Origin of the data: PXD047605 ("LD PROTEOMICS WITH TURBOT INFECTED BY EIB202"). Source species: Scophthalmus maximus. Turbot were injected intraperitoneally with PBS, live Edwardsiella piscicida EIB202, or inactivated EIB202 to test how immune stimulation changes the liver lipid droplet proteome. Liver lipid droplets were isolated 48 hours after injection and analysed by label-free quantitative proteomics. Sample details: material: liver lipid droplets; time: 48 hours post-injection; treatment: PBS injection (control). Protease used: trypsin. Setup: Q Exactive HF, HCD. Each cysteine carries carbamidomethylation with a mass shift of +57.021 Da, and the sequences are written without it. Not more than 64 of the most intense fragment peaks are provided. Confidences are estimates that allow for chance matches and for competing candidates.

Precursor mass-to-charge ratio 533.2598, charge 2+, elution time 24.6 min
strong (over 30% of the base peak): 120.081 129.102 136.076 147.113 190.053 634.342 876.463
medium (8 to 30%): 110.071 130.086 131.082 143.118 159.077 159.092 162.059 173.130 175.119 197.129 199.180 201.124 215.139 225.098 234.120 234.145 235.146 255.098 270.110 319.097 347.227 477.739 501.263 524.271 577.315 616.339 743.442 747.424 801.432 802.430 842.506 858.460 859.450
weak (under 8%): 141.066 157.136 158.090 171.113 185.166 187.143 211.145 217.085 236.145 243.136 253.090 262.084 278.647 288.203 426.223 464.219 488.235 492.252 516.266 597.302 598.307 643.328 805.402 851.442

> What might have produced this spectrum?
(+42.01)-M(+15.99)EIGTEISK
Confidence in the match: 0.99

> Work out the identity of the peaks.
129.102 → y1-18
130.086 → y1-17
147.113 → y1
162.059 → a1
190.053 → b1
234.145 → y2
255.098 → b2-64
319.097 → b2
347.227 → y3
501.263 → precursor-64^2+
577.315 → y5
616.339 → y6-18
634.342 → y6
747.424 → y7
858.460 → y8-18
859.450 → y8-17
876.463 → y8

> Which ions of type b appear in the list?
b1 and b2.

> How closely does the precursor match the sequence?
-0.9 ppm, based on a calculated m/z of 533.2603.

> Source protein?
Zinc finger CCCH domain-containing protein 14 (SMAX5B_008176, A0A2U9CUX4), residues 1 to 9 (shared; other genes: 1).